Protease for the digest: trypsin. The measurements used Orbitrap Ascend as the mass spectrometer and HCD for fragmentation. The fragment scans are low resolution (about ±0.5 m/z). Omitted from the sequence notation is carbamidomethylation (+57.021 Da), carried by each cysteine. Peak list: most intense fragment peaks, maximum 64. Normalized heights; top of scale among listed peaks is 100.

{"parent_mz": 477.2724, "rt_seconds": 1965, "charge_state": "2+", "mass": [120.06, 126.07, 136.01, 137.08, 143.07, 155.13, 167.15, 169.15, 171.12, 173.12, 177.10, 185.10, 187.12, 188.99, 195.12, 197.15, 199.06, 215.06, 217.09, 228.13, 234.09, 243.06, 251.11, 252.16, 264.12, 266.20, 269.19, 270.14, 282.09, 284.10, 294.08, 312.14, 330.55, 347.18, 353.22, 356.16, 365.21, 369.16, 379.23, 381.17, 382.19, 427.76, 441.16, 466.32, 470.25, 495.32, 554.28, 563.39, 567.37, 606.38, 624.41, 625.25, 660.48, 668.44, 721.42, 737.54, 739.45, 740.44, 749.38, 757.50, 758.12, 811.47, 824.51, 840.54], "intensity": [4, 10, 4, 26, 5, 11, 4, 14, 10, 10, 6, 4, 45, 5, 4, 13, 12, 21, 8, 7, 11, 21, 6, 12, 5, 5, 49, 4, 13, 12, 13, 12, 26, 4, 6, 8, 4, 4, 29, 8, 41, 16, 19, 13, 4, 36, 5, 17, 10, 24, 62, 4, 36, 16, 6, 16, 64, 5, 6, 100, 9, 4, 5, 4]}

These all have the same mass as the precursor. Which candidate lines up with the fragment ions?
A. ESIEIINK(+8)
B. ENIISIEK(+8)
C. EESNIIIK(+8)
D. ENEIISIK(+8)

ESIEIINK(+8), option A.

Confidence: 99%
Peaks accounted for:
m/z 137.08: y1-H2O
m/z 155.13: y1
m/z 199.06: b2-H2O
m/z 217.09: b2
m/z 251.11: y2-H2O
m/z 252.16: y2-NH3
m/z 269.19: y2
m/z 312.14: b3-H2O
m/z 365.21: y3-NH3
m/z 382.19: y3
m/z 441.16: b4-H2O
m/z 495.32: y4
m/z 554.28: b5-H2O
m/z 606.38: y5-H2O
m/z 624.41: y5
m/z 625.25: y5 M+1
m/z 737.54: y6
m/z 824.51: y7